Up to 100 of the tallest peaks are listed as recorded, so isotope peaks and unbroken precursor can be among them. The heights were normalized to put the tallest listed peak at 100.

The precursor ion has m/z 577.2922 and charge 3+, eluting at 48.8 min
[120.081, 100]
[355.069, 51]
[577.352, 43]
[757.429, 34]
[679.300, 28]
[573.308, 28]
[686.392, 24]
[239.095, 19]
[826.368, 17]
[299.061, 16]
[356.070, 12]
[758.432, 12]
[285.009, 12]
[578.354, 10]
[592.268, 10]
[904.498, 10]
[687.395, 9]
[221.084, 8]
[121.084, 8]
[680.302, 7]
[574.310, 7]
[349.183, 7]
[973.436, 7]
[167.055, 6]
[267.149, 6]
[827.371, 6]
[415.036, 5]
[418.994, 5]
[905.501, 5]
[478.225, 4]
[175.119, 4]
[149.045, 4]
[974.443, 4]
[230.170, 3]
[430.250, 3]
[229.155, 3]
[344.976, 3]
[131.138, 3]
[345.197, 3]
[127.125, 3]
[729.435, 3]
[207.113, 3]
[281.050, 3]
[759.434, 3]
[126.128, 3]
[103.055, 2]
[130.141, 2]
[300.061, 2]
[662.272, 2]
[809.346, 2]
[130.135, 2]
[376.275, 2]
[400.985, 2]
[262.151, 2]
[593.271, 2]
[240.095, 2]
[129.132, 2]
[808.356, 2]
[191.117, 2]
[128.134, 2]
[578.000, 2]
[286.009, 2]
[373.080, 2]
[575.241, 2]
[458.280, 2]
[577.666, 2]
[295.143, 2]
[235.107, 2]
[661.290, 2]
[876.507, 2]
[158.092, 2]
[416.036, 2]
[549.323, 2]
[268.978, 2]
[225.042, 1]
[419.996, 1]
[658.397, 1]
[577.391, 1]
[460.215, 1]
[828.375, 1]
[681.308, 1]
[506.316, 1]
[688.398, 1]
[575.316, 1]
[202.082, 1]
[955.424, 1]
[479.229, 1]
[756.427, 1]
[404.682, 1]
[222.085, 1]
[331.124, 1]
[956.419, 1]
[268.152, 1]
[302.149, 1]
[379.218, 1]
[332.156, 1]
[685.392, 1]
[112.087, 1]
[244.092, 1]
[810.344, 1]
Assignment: [+229.1629]-DLDLAFFSNESSR [secure, 99%]
Mods: a TMT 6/10/11-plex tag on the N-terminus | Precursor mass error: +1.5 ppm | Intensity explained: 63% | Bond coverage: 12 of 12 | Order not shown by the fragments: none
Peak identities:
112.087 → immonium R-17
120.081 → immonium F
121.084 → immonium F isotope
126.128 → reporter
127.125 → reporter
128.134 → reporter
129.132 → reporter
130.135 → reporter
130.141 → reporter
131.138 → reporter
158.092 → y1-17
175.119 → y1
202.082 → int SN
207.113 → int FS-28
230.170 → tag ion
235.107 → int FS
244.092 → int NE
262.151 → y2
267.149 → int FF-28
268.152 → int FF-28 isotope
295.143 → int FF
331.124 → int SNE
332.156 → y3-17
345.197 → b1
349.183 → y3
404.682 → y7-18(2+)
458.280 → b2
460.215 → y4-18
478.225 → y4
479.229 → y4 isotope
573.308 → b3
574.310 → b3 isotope
575.241 → y5-17
575.316 → b3 2nd isotope
592.268 → y5
593.271 → y5 isotope
658.397 → a4
661.290 → y6-18
662.272 → y6-17
679.300 → y6
680.302 → y6 isotope
681.308 → y6 2nd isotope
686.392 → b4
687.395 → b4 isotope
688.398 → b4 2nd isotope
729.435 → a5
757.429 → b5
758.432 → b5 isotope
759.434 → b5 2nd isotope
808.356 → y7-18
809.346 → y7-17
810.344 → y7-17 isotope
826.368 → y7
827.371 → y7 isotope
828.375 → y7 2nd isotope
876.507 → a6
904.498 → b6
905.501 → b6 isotope
955.424 → y8-18
956.419 → y8-18 isotope
973.436 → y8
974.443 → y8 isotope

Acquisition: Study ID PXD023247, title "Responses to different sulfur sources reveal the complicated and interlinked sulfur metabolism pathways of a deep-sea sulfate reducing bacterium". Sample source (organism): Oceanidesulfovibrio marinus. The sample: run type: fraction series; strain: CS1; material: cells. Proteolysis was carried out with trypsin. The instrument was Q Exactive Plus, and the fragmentation method was HCD.